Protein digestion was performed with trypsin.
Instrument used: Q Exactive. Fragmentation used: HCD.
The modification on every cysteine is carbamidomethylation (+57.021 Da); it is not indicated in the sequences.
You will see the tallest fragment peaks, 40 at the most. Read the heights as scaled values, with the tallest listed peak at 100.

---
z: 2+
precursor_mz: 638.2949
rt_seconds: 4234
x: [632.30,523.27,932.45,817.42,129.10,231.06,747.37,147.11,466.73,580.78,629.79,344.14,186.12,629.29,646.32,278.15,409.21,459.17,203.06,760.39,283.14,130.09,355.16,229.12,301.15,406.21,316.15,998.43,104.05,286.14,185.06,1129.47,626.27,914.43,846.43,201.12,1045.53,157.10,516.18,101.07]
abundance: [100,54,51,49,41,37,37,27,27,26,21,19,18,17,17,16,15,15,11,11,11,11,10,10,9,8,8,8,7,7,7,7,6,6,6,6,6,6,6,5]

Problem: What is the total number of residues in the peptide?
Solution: 11 residues long.

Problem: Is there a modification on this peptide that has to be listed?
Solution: None to report.

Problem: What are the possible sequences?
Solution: DDLDGKPEQMK
Probability: 0.99

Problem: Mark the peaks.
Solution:
101.07 imm(Q)
104.05 imm(M)
129.10 y1-H2O
130.09 y1-NH3
147.11 y1
186.12 internal GK
201.12 internal DL-CO
203.06 a2
229.12 internal DL
231.06 b2
278.15 y2
286.14 internal LDG
301.15 internal DGK
316.15 a3
344.14 b3
355.16 internal PEQ
406.21 y3
409.21 y7 2+
459.17 b4
466.73 y8 2+
523.27 y9 2+
580.78 y10 2+
626.27 b6-H2O
629.29 prec-H2O 2+
629.79 prec-NH3 2+
632.30 y5
817.42 y7
932.45 y8
998.43 b9
1045.53 y9
1129.47 b10

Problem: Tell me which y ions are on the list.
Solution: y1, y2, y3, y5, y7, y8, y9 and y10.

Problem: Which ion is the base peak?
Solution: Identity of m/z 632.30: y5 - the last 5 residues (PEQMK), charge 1+.

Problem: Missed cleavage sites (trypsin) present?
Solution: It has none.